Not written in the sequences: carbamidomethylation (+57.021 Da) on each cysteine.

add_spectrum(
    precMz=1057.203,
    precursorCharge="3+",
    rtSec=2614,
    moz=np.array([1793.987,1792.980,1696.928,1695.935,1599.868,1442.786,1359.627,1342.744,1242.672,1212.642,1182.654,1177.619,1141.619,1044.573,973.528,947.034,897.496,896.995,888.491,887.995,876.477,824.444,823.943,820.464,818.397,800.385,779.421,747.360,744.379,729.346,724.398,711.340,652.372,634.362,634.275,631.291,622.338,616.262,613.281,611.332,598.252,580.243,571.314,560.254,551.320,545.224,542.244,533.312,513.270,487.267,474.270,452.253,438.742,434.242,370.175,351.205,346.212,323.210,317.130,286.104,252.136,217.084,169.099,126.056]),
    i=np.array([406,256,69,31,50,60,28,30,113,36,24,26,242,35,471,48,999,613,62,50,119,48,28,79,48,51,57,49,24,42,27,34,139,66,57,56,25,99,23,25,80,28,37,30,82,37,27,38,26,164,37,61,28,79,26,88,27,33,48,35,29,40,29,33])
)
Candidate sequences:
1) DTSTGTALAGSGCVVPPGVTVTPAPPPAHQQAK (99%)
Modified residues: only the fixed ones
Calculated mass: 3168.5874 Da
Explained intensity: 79%
Bond coverage: 16 of 32
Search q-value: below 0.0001
Protein match: Transcriptional repressor p66-alpha-like (LOC113506359, A0A7E5WXV9)
Protein positions: 193-225
Taxon: Trichoplusia ni
Observed mass: 3168.587 Da
Residues the ladder does not order: D1-T2, S3-A7, G10-V15, P17-V19, T20-V21, P27-A28, Q31-K33
Assignments: y3 = 346.21, y4 = 474.27, y5 = 611.33, y7 = 779.42, y8 = 876.48, y8++ = 438.74, y9 = 973.53, y9++ = 487.27, y10 = 1044.57, y11 = 1141.62, y11++ = 571.31, y12 = 1242.67, y14 = 1442.79, y17 = 1695.94, y18 = 1792.98, y18++ = 897.00, b2 = 217.08, b7 = 634.28, b8 = 747.36, b9 = 818.40, y18-H2O++ = 888.00, y18-NH3++ = 888.49, b3-H2O = 286.10, b6-H2O = 545.22, b7-H2O = 616.26, b8-H2O = 729.35, b9-H2O = 800.39, b15-H2O = 1359.63, internal PA = 169.10, internal PPG = 252.14, internal GCV = 317.13, internal VPPG = 351.21, internal PPGVT = 452.25, internal PPGVTV = 551.32, y18++ M+1 = 897.50, y18 M+1 = 1793.99

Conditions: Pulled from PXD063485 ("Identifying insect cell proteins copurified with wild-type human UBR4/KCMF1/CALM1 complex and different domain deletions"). The sample under study is from Trichoplusia ni. The sample: strain: High Five cells; material: purified recombinant human UBR4/KCMF1/CALM1 complex with copurified insect proteins; extract: HisTrap affinity and size-exclusion purification. The peptides result from digestion with trypsin. Fragmentation by HCD; spectra measured on Orbitrap Exploris 480.